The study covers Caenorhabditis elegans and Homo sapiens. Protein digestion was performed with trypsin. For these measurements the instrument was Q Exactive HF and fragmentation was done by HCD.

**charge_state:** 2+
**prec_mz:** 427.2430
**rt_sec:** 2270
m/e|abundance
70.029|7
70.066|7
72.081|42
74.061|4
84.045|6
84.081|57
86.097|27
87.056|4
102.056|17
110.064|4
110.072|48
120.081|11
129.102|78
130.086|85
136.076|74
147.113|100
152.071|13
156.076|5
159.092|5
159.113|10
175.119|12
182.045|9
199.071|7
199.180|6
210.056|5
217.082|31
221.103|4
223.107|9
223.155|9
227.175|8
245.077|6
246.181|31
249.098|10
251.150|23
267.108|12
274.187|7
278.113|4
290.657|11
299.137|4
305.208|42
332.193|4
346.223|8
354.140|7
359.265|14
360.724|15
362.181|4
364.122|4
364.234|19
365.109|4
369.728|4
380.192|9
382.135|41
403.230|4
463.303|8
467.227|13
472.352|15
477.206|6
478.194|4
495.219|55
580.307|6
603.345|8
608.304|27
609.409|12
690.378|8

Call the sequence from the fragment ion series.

The 2+ precursor at m/z 427.2430 corresponds to a neutral mass of 852.471 Da.

y fragments, read from the C-terminus, starting with one water and one proton (19.018):
y1 147.113: +128.095 = K
y2 246.181: +99.068 = V
y3 359.265: +113.084 = L/I
y4 472.352: +113.087 = L/I
y5 609.409: +137.057 = H
The gap from the last y ion to the whole peptide (MH+) is 244.07, which corresponds to possibly D + E, or M(+15.99) + P

We read the b series from the N-terminus, starting from a proton (1.007):
b2 245.077: +244.070 = possibly D + E, or M(+15.99) + P
b3 382.135: +137.058 = H
b4 495.219: +113.084 = L/I
b5 608.304: +113.085 = L/I
The gap from the last b ion to the whole peptide (MH+, less water) is 227.16, which corresponds to possibly K + V

That gives [244.070]HLLVK; these steps do not settle the rest. L = Leu or Ile.

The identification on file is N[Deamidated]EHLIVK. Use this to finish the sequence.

Gap 244.070 -> N[Deamidated]E (244.070)
Peptide mass: 852.471 Da (calculated).

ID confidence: very high
Annotation: 147.11 y1; 130.09 y1-NH3; 129.10 y1-H2O; 84.08 immonium K-NH3; 495.22 b4; 110.07 immonium H; 305.21 y5²⁺; 72.08 immonium V; 382.14 b3; 246.18 y2; 217.08 a2; 86.10 immonium L/I; 608.30 b5; 251.15 internal HL; 364.23 internal HLI; 102.06 immonium E; 360.72 y6-H2O²⁺; 472.35 y4; 359.27 y3; 467.23 a4; 609.41 y5; 267.11 internal EH; 249.10 internal EH-H2O; 380.19 internal EHL; 223.16 internal HL-CO; 227.18 internal LI; 463.30 internal HLIV; 354.14 a3; 84.05 immonium E-H2O; 245.08 b2; 580.31 a5; 477.21 b4-H2O; 199.18 internal LI-CO; 369.73 y6²⁺; 364.12 b3-H2O; 362.18 internal EHL-H2O; 478.19 b4-NH3; 365.11 b3-NH3